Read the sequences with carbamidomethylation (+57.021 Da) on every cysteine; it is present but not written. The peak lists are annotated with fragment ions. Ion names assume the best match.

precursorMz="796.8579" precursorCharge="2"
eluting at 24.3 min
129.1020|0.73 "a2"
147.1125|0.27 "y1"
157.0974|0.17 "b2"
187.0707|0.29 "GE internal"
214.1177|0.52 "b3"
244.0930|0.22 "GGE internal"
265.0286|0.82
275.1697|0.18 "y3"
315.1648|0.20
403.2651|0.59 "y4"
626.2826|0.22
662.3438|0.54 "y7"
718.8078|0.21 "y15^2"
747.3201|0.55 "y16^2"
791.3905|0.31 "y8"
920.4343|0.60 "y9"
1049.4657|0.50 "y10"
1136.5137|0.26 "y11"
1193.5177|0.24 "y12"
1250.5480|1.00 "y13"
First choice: VGGEGGSEEEGSDKGAK
Reliability: near certain
Other possibilities: none
Chemical formula: C62H101N19O30
Calculated mass: 1591.6962 Da
Precursor error: +3.2 ppm
Bonds covered: 13 of 16
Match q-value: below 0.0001
Neutral mass: 1591.701 Da
Residues the ladder does not order: G11-D13, G15-A16

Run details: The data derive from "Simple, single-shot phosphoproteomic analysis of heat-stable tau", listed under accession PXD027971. Organisms in this study: Macaca mulatta and Rattus norvegicus. Conditions of this sample: material: dorsolateral prefrontal cortex; time: 19.5 years of age; age group: aged, low tau phosphorylation; extract: heat-stable fraction, total lysate (unenriched). enzyme=trypsin. Instrument of acquisition: Q Exactive.